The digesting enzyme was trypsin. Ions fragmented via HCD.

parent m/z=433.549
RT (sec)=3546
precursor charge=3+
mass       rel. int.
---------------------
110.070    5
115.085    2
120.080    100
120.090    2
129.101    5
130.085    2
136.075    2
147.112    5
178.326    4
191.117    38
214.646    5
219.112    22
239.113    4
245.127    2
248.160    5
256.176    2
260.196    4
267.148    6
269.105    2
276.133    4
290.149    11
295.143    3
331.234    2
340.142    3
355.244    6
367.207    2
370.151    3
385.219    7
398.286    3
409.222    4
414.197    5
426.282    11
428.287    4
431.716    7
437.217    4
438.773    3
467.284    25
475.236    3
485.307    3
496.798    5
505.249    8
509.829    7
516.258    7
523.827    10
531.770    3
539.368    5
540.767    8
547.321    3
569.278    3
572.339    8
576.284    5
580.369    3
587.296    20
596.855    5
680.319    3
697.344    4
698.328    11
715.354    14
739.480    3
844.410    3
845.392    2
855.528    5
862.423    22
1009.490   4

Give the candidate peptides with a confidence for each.
FAAFFQAMHTK (confidence 99%)

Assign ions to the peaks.
m/z 110.07: imm(H)
m/z 120.08: imm(F)
m/z 129.10: y1-H2O
m/z 130.09: y1-NH3
m/z 147.11: y1
m/z 191.12: a2
m/z 219.11: b2
m/z 239.11: int. HT
m/z 248.16: y2
m/z 267.15: int. FF-CO
m/z 269.11: int. MH
m/z 276.13: int. FQ
m/z 290.15: b3
m/z 295.14: int. FF
m/z 340.14: int. AMH
m/z 367.21: y3-H2O
m/z 370.15: int. MHT
m/z 385.22: y3
m/z 409.22: a4
m/z 431.72: y7++
m/z 437.22: b4
m/z 505.25: y8++
m/z 516.26: y4
m/z 540.77: y9++
m/z 576.28: y10++
m/z 587.30: y5
m/z 697.34: y6-H2O
m/z 698.33: y6-NH3
m/z 715.35: y6
m/z 844.41: y7-H2O
m/z 845.39: y7-NH3
m/z 862.42: y7
m/z 1009.49: y8

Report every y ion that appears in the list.
y1, y2, y3, y4, y5, y6, y7, y8, y9 and y10.

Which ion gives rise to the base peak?
Identity of m/z 120.080: imm(F) - the immonium ion of phenylalanine.